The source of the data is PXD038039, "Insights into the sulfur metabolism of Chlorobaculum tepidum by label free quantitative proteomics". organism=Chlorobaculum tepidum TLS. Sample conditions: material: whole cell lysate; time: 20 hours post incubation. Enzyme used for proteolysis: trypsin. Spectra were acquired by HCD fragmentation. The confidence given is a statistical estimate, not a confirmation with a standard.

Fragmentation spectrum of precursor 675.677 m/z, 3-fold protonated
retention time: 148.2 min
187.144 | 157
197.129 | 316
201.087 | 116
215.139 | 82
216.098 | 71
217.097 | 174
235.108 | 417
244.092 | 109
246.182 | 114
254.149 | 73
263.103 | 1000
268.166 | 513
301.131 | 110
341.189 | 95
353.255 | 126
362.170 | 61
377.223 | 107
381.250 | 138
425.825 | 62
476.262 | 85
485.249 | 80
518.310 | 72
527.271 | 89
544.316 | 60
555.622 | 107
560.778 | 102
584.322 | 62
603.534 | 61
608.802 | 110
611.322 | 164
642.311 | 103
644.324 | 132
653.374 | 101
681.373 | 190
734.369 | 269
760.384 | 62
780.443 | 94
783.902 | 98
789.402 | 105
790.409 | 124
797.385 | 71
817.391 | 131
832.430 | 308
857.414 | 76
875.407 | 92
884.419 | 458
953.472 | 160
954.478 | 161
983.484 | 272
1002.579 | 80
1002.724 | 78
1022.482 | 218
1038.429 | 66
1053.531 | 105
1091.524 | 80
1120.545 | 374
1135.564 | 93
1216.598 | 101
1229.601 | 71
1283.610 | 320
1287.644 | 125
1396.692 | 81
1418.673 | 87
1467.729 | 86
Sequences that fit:
1) FDVPVAIYHVSGEYAMVK (firm)
Modified residues: none; Molecular formula: C95H141N21O26S; Theoretical neutral mass: 2024.0077 Da; Matched intensity: 59%
Peaks accounted for: y2 246.182 | y3 377.223 | y5 611.322 | y7 797.385 | y8 884.419 | y9 983.484 | y10 1120.545 | y10++ 560.778 | y11 1283.610 | y11++ 642.311 | y12 1396.692 | y13 1467.729 | y13++ 734.369 | y14++ 783.902 | y15++ 832.430 | b2 263.103 | b3 362.170 | a2 235.108 | internal VP 197.129 | internal PVA 268.166 | internal YH 301.131 | internal PVAI 381.250 | internal AIYH 485.249 | internal PVAIY 544.316 | internal PVAIYH 681.373